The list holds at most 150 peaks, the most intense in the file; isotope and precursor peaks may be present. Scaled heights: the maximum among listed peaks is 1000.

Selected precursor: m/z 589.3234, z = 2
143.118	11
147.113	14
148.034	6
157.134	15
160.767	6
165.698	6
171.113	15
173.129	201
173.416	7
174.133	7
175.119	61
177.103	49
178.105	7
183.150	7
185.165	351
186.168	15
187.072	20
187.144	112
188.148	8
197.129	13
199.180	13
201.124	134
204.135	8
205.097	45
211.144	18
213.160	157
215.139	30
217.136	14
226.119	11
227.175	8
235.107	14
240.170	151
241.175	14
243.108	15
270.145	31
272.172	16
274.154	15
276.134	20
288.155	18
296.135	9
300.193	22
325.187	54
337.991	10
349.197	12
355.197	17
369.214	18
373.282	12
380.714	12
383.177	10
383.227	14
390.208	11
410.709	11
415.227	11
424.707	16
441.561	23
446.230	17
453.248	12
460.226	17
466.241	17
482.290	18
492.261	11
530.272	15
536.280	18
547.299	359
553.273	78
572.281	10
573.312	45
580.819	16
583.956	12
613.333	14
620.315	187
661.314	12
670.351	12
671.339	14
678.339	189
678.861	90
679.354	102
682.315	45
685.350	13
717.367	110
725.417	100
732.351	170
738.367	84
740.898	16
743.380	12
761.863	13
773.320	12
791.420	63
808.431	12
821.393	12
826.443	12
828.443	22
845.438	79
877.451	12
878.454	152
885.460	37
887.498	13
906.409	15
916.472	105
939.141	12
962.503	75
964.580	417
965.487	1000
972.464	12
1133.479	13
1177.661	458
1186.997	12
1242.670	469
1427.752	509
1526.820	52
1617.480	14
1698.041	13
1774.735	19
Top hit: LVSSLMPFQR
Confidence: confident
Formula: C53H88N14O14S | Calculated monoisotopic mass: 1176.6325 Da | Precursor error: -0.2 ppm | Share of listed intensity explained: 34% | Bonds covered: 6 of 9 | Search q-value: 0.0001 | Source protein: SWI/SNF-related matrix-associated actin-dependent regulator of chromatin subfamily A-like protein 1 (Smarcal1, Q8BJL0) | Taxon: Mus musculus | Measured neutral mass: 1176.632 Da
Marked peaks:
ion	m/z
y1+	175.119
a2+	185.165
a2+ M+1	186.168
b2+	213.160
int(SSL-H2O)	270.145
int(SSL)	288.155
b3+	300.193
b4-H2O+	369.214
y4-NH3+	530.272
y4+	547.299
b6-H2O+	613.333
y5-NH3+	661.314
y5+	678.339
y6+	791.420
y7+	878.454
y8+	965.487

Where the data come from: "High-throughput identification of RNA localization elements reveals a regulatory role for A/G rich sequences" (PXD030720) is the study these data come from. Species: Mus musculus. Conditions of this sample: material: RNA pull-down eluate from differentiated neuronal cell lysate; extract: desthiobiotinylated RNA affinity purification. Digested with trypsin. Source instrument: Q Exactive HF. Peaks come from MaxQuant's processed lists, in which most multiply charged fragments are given as 1+.